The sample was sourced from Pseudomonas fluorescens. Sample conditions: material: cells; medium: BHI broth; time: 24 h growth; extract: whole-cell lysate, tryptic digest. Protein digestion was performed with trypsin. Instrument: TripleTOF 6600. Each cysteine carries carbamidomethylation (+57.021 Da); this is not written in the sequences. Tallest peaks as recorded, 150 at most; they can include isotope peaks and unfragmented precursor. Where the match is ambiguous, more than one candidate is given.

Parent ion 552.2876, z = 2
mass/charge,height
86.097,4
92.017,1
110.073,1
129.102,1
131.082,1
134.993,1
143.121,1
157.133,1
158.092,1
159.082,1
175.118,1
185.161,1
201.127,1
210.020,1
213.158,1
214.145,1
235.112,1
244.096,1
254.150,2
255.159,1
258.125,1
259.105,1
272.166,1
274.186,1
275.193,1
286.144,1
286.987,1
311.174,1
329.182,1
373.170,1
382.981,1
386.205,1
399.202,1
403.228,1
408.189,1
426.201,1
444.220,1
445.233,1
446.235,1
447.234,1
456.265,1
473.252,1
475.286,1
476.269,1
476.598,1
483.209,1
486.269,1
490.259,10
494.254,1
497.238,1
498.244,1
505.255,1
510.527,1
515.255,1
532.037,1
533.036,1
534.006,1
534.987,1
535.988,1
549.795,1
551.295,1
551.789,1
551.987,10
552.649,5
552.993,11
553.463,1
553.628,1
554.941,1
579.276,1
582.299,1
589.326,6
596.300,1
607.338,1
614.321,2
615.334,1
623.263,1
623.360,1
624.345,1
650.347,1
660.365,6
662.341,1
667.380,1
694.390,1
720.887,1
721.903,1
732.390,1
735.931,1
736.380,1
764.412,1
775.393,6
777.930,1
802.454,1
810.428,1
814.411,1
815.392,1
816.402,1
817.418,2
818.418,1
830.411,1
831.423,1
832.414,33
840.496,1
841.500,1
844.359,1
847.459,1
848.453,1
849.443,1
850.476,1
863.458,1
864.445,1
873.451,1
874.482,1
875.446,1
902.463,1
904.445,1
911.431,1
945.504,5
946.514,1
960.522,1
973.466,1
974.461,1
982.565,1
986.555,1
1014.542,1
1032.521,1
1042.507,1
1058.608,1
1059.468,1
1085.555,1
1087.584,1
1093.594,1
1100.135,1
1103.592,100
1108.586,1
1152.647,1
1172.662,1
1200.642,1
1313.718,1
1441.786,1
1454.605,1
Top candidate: ASLGDAVSEVR
Estimated probability: 0.99
Alternatives: -
Monoisotopic mass: 1102.5619 Da
Precursor error: -1.1 ppm
Share of listed intensity explained: 33%
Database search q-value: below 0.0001
Species: Pseudomonas fluorescens
Observed mass: 1102.561 Da
Stretches of unproven order: none
Fragment ions: 86.097 (imm L/I), 131.082 (a2), 158.092 (y1-NH3), 175.118 (y1), 254.150 (b3-H2O), 274.186 (y2), 311.174 (b4-H2O), 329.182 (b4), 373.170 (internal SLGD), 386.205 (y3-NH3), 403.228 (y3), 426.201 (b5-H2O), 473.252 (y9^2+), 490.259 (y4), 497.238 (b6-H2O), 498.244 (b6-H2O isotope), 589.326 (y5), 596.300 (b7-H2O), 614.321 (b7), 660.365 (y6), 775.393 (y7), 814.411 (y8-H2O), 815.392 (y8-NH3), 832.414 (y8), 911.431 (b10-H2O), 945.504 (y9), 946.514 (y9 isotope), 1032.521 (y10)